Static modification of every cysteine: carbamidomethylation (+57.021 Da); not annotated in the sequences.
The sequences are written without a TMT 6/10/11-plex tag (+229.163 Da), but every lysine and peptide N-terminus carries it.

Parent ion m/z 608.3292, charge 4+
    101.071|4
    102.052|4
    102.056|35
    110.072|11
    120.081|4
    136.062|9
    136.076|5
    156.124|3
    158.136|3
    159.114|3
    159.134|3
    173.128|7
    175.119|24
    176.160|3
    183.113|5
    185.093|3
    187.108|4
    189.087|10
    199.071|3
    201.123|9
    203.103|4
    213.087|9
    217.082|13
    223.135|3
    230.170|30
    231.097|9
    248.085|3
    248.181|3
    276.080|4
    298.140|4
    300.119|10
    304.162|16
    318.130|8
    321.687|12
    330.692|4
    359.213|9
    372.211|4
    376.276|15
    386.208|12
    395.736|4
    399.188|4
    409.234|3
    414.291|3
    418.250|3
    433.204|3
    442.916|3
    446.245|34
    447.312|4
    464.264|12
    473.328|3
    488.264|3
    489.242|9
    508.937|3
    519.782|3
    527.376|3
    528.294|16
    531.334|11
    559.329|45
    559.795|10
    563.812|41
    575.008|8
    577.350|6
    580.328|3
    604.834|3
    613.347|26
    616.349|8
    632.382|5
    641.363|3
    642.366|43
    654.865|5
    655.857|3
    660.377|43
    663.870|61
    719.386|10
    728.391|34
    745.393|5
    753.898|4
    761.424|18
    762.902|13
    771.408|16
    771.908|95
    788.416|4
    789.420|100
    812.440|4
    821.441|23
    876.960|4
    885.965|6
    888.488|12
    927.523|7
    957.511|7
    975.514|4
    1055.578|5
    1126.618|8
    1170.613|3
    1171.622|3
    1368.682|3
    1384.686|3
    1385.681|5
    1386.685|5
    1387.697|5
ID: ESLTEVSETVAQHKEER
Assignment confidence: 0.99
Could also be: none in contention
Theoretical neutral mass: 2429.2804 Da | Mass error: +3.0 ppm | Share of listed intensity explained: 83% | Bond coverage: 16 of 16 | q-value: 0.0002 | Protein match: Reticulon-4 (Rtn4, Q9JK11) | Residues: 746-762 | Species: Rattus norvegicus
Marked peaks: 101.071 -> immonium Q, 102.056 -> immonium E, 110.072 -> immonium H, 159.114 -> int(VS-CO), 173.128 -> int(SL-CO), 175.119 -> y1, 183.113 -> int(SL-H2O), 187.108 -> int(VS), 189.087 -> int(SE-CO), 199.071 -> int(SE-H2O), 201.123 -> int(SL), 203.103 -> int(TE-CO), 213.087 -> int(TE-H2O), 217.082 -> int(SE), 230.170 -> cleaved tag, 231.097 -> int(TE), 300.119 -> int(SET-H2O), 304.162 -> y2, 318.130 -> int(SET), 359.213 -> b1, 395.736 -> y4++, 409.234 -> y8+++, 418.250 -> a2, 433.204 -> y3, 442.916 -> y9+++, 446.245 -> b2, 464.264 -> y5++, 519.782 -> y6-NH3++, 528.294 -> y6++, 531.334 -> a3, 559.329 -> b3, 563.812 -> y7++, 604.834 -> y8-NH3++, 613.347 -> y8++, 616.349 -> int(KEE), 632.382 -> a4, 642.366 -> b4-H2O, 654.865 -> y9-H2O++, 660.377 -> b4, 663.870 -> y9++, 719.386 -> y10-H2O++, 728.391 -> y10++, 761.424 -> a5, 762.902 -> y11-H2O++, 771.408 -> b5-H2O, 771.908 -> y11++, 789.420 -> b5, 812.440 -> y12-H2O++, 821.441 -> y12++, 876.960 -> y13-H2O++, 885.965 -> y13++, 888.488 -> b6, 927.523 -> y5, 957.511 -> b7-H2O, 975.514 -> b7, 1055.578 -> y6, 1126.618 -> y7

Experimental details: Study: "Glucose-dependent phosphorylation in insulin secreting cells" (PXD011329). The biological material was derived from Rattus norvegicus. Recorded for this sample: strain: INS-1E; material: cell lysate; medium: Krebs-Ringer bicarbonate HEPES buffer; extract: TiO2 phosphopeptide-enriched; multiplexed conditions: high glucose 16.7 mM and low glucose 2.5 mM at 5, 30 and 60 min. Enzyme used for proteolysis: trypsin. The instrument used was LTQ Orbitrap Elite.